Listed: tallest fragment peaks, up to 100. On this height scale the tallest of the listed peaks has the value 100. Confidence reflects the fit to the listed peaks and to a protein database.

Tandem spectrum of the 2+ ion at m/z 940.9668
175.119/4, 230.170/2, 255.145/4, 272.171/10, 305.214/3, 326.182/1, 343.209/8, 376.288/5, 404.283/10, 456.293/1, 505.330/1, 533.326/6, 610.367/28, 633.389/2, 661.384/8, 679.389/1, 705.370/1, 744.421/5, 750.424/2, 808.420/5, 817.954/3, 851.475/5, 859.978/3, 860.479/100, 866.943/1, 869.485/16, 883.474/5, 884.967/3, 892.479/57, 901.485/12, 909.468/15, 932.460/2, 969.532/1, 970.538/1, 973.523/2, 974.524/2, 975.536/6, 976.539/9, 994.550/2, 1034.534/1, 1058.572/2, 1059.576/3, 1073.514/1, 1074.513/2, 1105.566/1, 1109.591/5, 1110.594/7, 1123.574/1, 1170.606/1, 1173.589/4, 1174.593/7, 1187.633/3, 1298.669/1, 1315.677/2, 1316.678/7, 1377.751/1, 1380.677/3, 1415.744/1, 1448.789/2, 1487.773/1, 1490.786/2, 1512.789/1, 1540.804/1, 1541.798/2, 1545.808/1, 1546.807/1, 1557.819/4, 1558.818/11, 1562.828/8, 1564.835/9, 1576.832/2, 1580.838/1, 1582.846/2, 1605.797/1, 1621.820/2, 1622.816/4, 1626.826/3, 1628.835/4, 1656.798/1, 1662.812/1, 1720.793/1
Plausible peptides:
  [+304.2071]-VEQM[+15.9949]PQAS[+79.9663]PGLAPR [99%]
Modifications: a TMTpro tag on the N-terminus, oxidation on M4 and phosphorylation on S8
Error: +0.1 ppm
Matched intensity: 25%
Cleavages seen: 9 of 13
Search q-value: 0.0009
Species: Homo sapiens
Neutral mass: 1879.919 Da
Order not shown by the fragments: P5-S8, P9-G10
Ions assigned: 175.119 (y1) | 272.171 (y2) | 343.209 (y3) | 456.293 (y4) | 610.367 (y6) | 1073.514 (y10) | 404.283 (b1) | 533.326 (b2) | 661.384 (b3) | 808.420 (b4) | 255.145 (y2-NH3) | 326.182 (y3-NH3) | 679.389 (y7-H3PO4) | 750.424 (y8-H3PO4) | 975.536 (y10-H3PO4) | 744.421 (b4-CH4SO) | 969.532 (b6-CH4SO) | 1173.589 (b8-H3PO4) | 376.288 (a1) | 505.330 (a2) | 633.389 (a3) | 932.460 (parent-NH3++) | 305.214 (intact tag) | 970.538 (b6-CH4SO iso1)

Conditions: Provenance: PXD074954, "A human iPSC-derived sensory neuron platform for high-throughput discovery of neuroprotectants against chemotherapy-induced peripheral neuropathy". Sample from Homo sapiens. Sample details: run type: fraction series; extract: Fe-NTA phosphopeptide enrichment; fraction: 2. Protease for the digest: trypsin. Acquisition details: instrument Orbitrap Ascend, fragmentation HCD.